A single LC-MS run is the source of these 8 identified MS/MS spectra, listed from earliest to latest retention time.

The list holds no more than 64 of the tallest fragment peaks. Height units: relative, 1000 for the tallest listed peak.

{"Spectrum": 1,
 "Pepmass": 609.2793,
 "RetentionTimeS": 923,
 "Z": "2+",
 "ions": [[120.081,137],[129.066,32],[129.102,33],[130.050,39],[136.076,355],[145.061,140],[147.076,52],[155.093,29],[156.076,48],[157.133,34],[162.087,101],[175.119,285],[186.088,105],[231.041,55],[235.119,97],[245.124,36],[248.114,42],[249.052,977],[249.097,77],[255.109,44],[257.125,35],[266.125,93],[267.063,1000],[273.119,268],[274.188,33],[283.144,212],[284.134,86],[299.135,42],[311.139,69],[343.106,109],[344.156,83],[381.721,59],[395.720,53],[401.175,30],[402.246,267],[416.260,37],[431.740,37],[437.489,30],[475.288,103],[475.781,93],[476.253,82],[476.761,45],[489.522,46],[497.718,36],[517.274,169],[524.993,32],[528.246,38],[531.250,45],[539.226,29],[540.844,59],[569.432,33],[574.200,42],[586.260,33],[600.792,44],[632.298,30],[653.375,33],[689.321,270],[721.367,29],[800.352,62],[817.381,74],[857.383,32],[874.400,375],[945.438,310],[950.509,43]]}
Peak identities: y1+ +R at 175.119, y2+ +V at 274.188, y4+ +GA at 402.246, y5+ +D at 517.274, y6+ +D at 632.298, y7+ +G at 689.321, y8+ +Q at 817.381, y9+ +G at 874.400, y10+ +A at 945.438, b2+ +SG at 145.061, b3+ +Q at 273.119, b4+ +A at 344.156, b5+ +G at 401.175, b7+ +QG at 586.260, y8-NH3+ at 800.352, y11-H2O++ at 528.246, b3-H2O+ at 255.109, a3+ at 245.124, internal-GQA at 257.125
Sequence: SGQAGQGDDGAVR
Assignment confidence: firm, 99%
Monoisotopic mass: 1216.5432 Da
Protein: Uncharacterized protein (PTSG_10088, F2UPG3)
Species: Salpingoeca rosetta

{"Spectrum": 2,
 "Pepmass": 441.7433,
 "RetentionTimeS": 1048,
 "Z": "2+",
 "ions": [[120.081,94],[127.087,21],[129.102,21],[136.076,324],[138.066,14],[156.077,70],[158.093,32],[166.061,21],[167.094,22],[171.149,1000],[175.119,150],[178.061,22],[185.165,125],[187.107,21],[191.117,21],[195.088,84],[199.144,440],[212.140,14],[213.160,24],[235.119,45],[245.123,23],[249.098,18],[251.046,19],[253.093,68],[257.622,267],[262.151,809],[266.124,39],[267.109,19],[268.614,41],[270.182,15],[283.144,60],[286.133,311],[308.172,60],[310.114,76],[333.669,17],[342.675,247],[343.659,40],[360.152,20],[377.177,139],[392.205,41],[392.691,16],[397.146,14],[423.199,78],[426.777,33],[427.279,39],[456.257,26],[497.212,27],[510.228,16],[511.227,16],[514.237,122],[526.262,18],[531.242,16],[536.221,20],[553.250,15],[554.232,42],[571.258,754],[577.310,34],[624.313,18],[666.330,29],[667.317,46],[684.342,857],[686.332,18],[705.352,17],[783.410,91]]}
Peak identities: y1+ +R at 175.119, y2+ +S at 262.151, y3+ +D at 377.177, y4+ +H at 514.237, y4++ at 257.622, y5+ +G at 571.258, y5++ at 286.133, y6+ +I at 684.342, y6++ at 342.675, y7+ +V at 783.410, y7++ at 392.205, b2+ +VV at 199.144, y1-NH3+ at 158.093, y2-NH3+ at 245.123, y3-NH3+ at 360.152, y4-NH3+ at 497.212, y5-H2O+ at 553.250, y5-NH3+ at 554.232, y6-H2O+ at 666.330, y6-NH3+ at 667.317, y6-H2O++ at 333.669, a2+ at 171.149, internal-GH-CO at 167.094, internal-VI-CO at 185.165, internal-GH at 195.088, internal-VI at 213.160, internal-HD at 253.093, internal-VIG at 270.182, internal-IGH at 308.172, internal-GHD at 310.114, internal-GHDS at 397.146, internal-IGHD at 423.199
Sequence: VVIGHDSR
Assignment confidence: firm, 99%
Monoisotopic mass: 881.4719 Da
Protein: Phosphoglucomutase (PTSG_07123, F2UE45)
Species: Salpingoeca rosetta

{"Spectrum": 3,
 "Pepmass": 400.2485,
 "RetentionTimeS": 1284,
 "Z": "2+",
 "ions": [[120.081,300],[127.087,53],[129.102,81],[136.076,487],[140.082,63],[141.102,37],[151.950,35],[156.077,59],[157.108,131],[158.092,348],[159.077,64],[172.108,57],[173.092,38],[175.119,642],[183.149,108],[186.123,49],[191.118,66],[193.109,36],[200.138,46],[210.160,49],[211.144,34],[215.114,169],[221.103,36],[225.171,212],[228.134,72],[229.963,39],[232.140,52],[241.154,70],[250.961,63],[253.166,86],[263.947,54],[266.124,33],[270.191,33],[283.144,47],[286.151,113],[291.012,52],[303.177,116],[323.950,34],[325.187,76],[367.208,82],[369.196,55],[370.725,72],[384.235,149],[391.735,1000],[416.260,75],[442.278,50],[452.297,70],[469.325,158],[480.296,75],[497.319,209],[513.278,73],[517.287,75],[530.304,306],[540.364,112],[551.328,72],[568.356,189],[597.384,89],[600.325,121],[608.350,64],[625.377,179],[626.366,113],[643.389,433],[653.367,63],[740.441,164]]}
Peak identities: y1+ +R at 175.119, y2+ +G at 232.140, y3+ +A at 303.177, y4+ +I at 416.260, y5+ +N at 530.304, y6+ +L at 643.389, b2+ +RL at 270.191, b3+ +N at 384.235, b4+ +I at 497.319, b5+ +A at 568.356, b6+ +G at 625.377, y1-H2O+ at 157.108, y1-NH3+ at 158.092, y2-NH3+ at 215.114, y3-NH3+ at 286.151, y5-NH3+ at 513.278, y6-NH3+ at 626.366, b2-NH3+ at 253.166, b3-NH3+ at 367.208, b4-NH3+ at 480.296, b5-NH3+ at 551.328, b6-NH3+ at 608.350, a4+ at 469.325, a5+ at 540.364, a6+ at 597.384, precursor-NH3++ at 391.735, internal-LN-CO at 200.138, internal-LN at 228.134
Sequence: RLNIAGR
Assignment confidence: firm, 99%
Monoisotopic mass: 798.4824 Da
Protein: Actin (PTSG_12696, F2UIC6)
Species: Salpingoeca rosetta

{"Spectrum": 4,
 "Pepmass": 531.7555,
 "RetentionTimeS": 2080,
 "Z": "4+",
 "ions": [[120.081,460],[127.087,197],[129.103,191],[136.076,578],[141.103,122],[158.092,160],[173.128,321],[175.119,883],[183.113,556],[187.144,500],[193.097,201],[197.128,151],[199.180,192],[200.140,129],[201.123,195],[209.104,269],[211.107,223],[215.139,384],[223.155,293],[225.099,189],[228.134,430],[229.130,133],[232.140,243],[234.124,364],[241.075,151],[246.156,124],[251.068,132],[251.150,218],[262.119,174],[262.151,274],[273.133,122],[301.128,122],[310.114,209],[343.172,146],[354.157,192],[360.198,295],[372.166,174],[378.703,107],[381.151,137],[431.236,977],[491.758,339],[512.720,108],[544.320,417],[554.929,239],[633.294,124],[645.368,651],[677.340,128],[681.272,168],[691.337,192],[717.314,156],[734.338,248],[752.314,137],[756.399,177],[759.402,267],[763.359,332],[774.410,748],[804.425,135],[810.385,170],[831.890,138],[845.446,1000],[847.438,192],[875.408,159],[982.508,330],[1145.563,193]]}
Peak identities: y1+ +R at 175.119, y2+ +A at 246.156, y3+ +N at 360.198, y4+ +A at 431.236, y5+ +I at 544.320, y6+ +T at 645.368, y7+ +E at 774.410, y8+ +A at 845.446, y9+ +H at 982.508, y9++ at 491.758, y10+ +Y at 1145.563, y12++ +HA at 677.340, y14++ +GD at 763.359, y15++ +H at 831.890, y15+++ at 554.929, y16++ +S at 875.408, b2+ +LN at 228.134, y1-NH3+ at 158.092, y2-NH3+ at 229.130, y3-NH3+ at 343.172, y7-H2O+ at 756.399, y7-H2O++ at 378.703, b2-NH3+ at 211.107, a2+ at 200.140, internal-TI-CO at 187.144, internal-TI-H2O at 197.128, internal-HA at 209.104, internal-TI at 215.139, internal-SH at 225.099, internal-NF-CO at 234.124, internal-NF at 262.119, internal-YH-CO at 273.133, internal-YH at 301.128, internal-HGD at 310.114, internal-FSH-H2O at 354.157, internal-FSH at 372.166, internal-GDHA at 381.151, imm. F at 120.081, imm. Y at 136.076
Sequence: LNFSHGDHAYHAETIANAR
Assignment confidence: firm, 99%
Monoisotopic mass: 2122.9933 Da
Protein: Pyruvate kinase (PTSG_00497, F2TWM6)
Species: Salpingoeca rosetta

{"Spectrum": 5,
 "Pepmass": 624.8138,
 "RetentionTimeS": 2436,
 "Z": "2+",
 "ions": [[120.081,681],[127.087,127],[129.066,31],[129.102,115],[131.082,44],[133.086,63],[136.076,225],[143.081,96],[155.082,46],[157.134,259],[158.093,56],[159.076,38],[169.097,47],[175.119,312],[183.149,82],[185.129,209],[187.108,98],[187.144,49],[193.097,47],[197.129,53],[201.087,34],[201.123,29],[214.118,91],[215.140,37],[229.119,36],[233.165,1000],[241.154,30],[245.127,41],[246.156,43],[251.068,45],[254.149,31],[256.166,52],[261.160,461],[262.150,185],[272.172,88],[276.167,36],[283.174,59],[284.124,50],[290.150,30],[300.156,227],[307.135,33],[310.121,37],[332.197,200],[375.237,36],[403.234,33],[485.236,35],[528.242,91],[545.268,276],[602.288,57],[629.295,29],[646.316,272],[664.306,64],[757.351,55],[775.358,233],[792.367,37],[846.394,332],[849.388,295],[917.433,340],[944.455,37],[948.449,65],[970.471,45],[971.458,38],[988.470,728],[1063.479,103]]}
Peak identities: y1+ +R at 175.119, y2+ +S at 262.150, y5+ +PGE at 545.268, y6+ +T at 646.316, y7+ +E at 775.358, y8+ +A at 846.394, y9+ +A at 917.433, y10+ +A at 988.470, b2+ +FI at 261.160, b3+ +A at 332.197, b4+ +A at 403.234, y1-NH3+ at 158.093, y2-NH3+ at 245.127, y5-NH3+ at 528.242, y6-NH3+ at 629.295, y7-H2O+ at 757.351, a2+ at 233.165, a4+ at 375.237, internal-PG-CO at 127.087, internal-AA at 143.081, internal-PG at 155.082, internal-IA-CO at 157.134, internal-IA at 185.129, internal-AE at 201.087, internal-AAA at 214.118, internal-IAA at 256.166, internal-PGE at 284.124, imm. F at 120.081
Sequence: FIAAAETPGESR
Assignment confidence: firm, 99%
Monoisotopic mass: 1247.6146 Da
Protein: Spindle pole body component (PTSG_01023, F2TY62)
Species: Salpingoeca rosetta

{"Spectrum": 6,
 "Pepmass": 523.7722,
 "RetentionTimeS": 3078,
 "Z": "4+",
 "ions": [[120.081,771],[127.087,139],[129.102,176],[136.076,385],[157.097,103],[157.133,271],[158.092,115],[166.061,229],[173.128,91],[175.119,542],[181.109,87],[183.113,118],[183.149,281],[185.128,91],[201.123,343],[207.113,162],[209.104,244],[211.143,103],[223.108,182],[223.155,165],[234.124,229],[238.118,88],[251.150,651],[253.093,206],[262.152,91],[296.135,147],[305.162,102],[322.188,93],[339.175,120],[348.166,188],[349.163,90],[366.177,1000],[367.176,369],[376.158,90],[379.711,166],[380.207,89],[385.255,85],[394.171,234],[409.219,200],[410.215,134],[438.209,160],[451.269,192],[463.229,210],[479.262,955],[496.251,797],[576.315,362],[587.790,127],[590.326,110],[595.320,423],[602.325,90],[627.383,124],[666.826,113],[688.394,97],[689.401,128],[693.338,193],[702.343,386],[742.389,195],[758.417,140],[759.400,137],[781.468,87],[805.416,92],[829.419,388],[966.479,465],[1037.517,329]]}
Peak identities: y1+ +R at 175.119, y2+ +F at 322.188, y3+ +S at 409.219, y4+ +S at 496.251, y5+ +V at 595.320, y6+ +F at 742.389, y7+ +S at 829.419, y8+ +H at 966.479, y9+ +A at 1037.517, y10++ +H at 587.790, y12++ +GT at 666.826, y13++ +A at 702.343, b2+ +LH at 251.150, b3+ +D at 366.177, b4+ +I at 479.262, b5+ +P at 576.315, b6+ +I at 689.401, y1-NH3+ at 158.092, y2-NH3+ at 305.162, y13-H2O++ at 693.338, b3-H2O+ at 348.166, a2+ at 223.155, a4+ at 451.269, internal-IA-CO at 157.133, internal-HA-CO at 181.109, internal-IP-CO at 183.149, internal-IA at 185.128, internal-HA at 209.104, internal-IP at 211.143, internal-HD at 253.093, internal-GTH at 296.135, internal-HDIP at 463.229, imm. F at 120.081
Sequence: LHDIPIAGTHAHSFVSSFR
Assignment confidence: firm, 99%
Monoisotopic mass: 2091.0650 Da
Protein: Nicotinate phosphoribosyltransferase (PTSG_10034, F2UPB4)
Species: Salpingoeca rosetta

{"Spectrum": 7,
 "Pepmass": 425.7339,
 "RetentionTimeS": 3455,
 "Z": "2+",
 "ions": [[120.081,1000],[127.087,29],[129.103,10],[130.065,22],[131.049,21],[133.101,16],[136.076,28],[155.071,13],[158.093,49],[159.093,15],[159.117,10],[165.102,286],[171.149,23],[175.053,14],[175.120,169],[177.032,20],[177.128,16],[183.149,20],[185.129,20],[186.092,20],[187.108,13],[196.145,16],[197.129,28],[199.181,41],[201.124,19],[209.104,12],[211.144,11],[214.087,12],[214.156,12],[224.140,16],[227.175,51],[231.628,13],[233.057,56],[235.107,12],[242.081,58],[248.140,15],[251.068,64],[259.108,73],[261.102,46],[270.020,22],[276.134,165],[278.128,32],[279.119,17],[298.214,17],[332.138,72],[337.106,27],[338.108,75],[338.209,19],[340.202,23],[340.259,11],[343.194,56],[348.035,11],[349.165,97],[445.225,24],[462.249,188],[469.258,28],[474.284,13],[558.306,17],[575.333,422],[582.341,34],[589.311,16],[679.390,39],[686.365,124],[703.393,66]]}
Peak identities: y1+ +R at 175.120, y2+ +C at 278.128, y3+ +A at 349.165, y4+ +L at 462.249, y4++ at 231.628, y5+ +L at 575.333, y6+ +Q at 703.393, b2+ +FQ at 276.134, y1-NH3+ at 158.093, y2-NH3+ at 261.102, y3-NH3+ at 332.138, y4-NH3+ at 445.225, y5-NH3+ at 558.306, y6-NH3+ at 686.365, b2-NH3+ at 259.108, a2+ at 248.140, internal-AC at 175.053, internal-LA at 185.129, internal-LL-CO at 199.181, internal-LL at 227.175, internal-LLA at 298.214, imm. F at 120.081
Sequence: FQLLACR
Assignment confidence: good, 90%
Protein: ubiquitinyl hydrolase 1 (PTSG_09392, F2UMH7)
Species: Salpingoeca rosetta

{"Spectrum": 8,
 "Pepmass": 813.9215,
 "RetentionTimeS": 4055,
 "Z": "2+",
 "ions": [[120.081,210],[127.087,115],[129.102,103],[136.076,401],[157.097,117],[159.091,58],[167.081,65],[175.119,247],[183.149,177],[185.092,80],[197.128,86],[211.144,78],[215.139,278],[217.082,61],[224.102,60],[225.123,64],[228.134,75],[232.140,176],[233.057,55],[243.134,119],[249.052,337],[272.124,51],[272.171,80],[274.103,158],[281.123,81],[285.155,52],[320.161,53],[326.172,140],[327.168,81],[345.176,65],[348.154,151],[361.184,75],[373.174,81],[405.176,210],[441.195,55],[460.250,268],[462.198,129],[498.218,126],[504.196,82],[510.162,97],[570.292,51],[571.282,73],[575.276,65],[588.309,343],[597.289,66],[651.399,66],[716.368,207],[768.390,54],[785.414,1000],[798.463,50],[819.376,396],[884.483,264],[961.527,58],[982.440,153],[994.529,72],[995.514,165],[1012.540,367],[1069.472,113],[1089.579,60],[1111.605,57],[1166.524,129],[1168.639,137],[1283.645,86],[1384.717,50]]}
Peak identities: y1+ +R at 175.119, y2+ +G at 232.140, y3+ +E at 361.184, y4+ +V at 460.250, y5+ +D at 575.276, y7+ +PL at 785.414, y8+ +V at 884.483, y9+ +Q at 1012.540, y10+ +V at 1111.605, y11+ +G at 1168.639, y12+ +D at 1283.645, y13+ +T at 1384.717, b2+ +EL at 243.134, y7-NH3+ at 768.390, y9-H2O+ at 994.529, y9-NH3+ at 995.514, b2-H2O+ at 225.123, b3-H2O+ at 326.172, b4-H2O+ at 441.195, b5-H2O+ at 498.218, b6-H2O+ at 597.289, a2+ at 215.139, internal-GV-CO at 129.102, internal-GV at 157.097, internal-PL-CO at 183.149, internal-VP at 197.128, internal-PL at 211.144, internal-TD at 217.082, internal-VQ at 228.134, internal-DGV at 272.124, internal-TDG at 274.103, internal-GVQ at 285.155
Sequence: ELTDGVQVPLDVEGR
Assignment confidence: firm, 99%
Monoisotopic mass: 1625.8261 Da
Protein: FAD dependent oxidoreductase domain-containing protein (PTSG_12619, F2UHH9)
Species: Salpingoeca rosetta

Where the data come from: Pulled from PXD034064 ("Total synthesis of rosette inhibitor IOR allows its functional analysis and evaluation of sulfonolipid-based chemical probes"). The proteins were cleaved with trypsin.